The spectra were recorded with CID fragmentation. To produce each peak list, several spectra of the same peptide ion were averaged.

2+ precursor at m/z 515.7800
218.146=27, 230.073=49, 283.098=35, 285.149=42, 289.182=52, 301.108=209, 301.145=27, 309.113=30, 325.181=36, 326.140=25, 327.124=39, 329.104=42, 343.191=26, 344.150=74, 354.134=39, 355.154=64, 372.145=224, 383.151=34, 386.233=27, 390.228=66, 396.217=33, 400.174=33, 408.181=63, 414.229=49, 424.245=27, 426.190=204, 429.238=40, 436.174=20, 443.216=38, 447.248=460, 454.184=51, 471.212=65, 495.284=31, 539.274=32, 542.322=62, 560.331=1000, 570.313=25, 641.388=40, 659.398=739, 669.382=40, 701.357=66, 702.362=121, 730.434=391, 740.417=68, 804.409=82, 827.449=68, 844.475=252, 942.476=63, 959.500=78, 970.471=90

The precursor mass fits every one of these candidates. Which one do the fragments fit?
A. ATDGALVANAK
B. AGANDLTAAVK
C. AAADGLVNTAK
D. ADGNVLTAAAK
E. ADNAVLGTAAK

Answer: E

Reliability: firm, 99%
Fragment matches: 218.146 = y2 +AK, 289.182 = y3 +A, 390.228 = y4 +T, 447.248 = y5 +G, 560.331 = y6 +L, 659.398 = y7 +V, 730.434 = y8 +A, 844.475 = y9 +N, 959.500 = y10 +D, 301.108 = b3 +ADN, 372.145 = b4 +A, 471.212 = b5 +V, 429.238 = y5-H2O, 542.322 = y6-H2O, 641.388 = y7-H2O, 827.449 = y9-NH3, 414.229 = y9-NH3 2+, 942.476 = y10-NH3, 283.098 = b3-H2O, 354.134 = b4-H2O, 454.184 = b5-NH3, 344.150 = a4, 443.216 = a5, 230.073 = int DN, 285.149 = int NAV, 301.145 = int GTAA, 343.191 = int LGTA, 400.174 = int DNAV